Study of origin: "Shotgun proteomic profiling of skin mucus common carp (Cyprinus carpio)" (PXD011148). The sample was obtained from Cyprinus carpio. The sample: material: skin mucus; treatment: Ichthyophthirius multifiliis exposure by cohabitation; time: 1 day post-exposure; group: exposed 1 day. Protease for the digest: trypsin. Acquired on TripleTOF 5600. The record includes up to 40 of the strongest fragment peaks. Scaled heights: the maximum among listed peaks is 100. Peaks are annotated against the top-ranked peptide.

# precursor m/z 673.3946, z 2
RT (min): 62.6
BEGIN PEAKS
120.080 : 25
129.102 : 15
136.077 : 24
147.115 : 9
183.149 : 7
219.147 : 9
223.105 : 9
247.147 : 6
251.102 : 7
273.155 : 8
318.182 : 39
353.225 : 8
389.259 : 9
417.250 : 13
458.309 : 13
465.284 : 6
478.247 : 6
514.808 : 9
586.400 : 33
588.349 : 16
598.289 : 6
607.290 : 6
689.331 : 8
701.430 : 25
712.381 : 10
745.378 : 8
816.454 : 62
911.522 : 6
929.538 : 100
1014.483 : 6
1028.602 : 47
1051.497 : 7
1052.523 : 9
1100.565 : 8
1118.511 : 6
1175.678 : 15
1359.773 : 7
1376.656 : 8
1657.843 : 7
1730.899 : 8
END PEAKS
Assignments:
* 458.309 = y4
* 586.400 = y5 +K
* 701.430 = y6 +D
* 816.454 = y7 +D
* 929.538 = y8 +I
* 1028.602 = y9 +V
* 514.808 = y9++
* 1175.678 = y10 +F
* 588.349 = y10++
* 318.182 = b3 +GLF
* 417.250 = b4 +V
* 911.522 = y8-H2O
* 120.080 = imm F
Proposed sequence: GLFVIDDKGILR [99%]
PTMs: none
Theoretical neutral mass: 1344.7765 Da
Share of listed intensity explained: 65%
Observed mass: 1344.775 Da
Order not shown by the fragments: G1-L2, G9-R12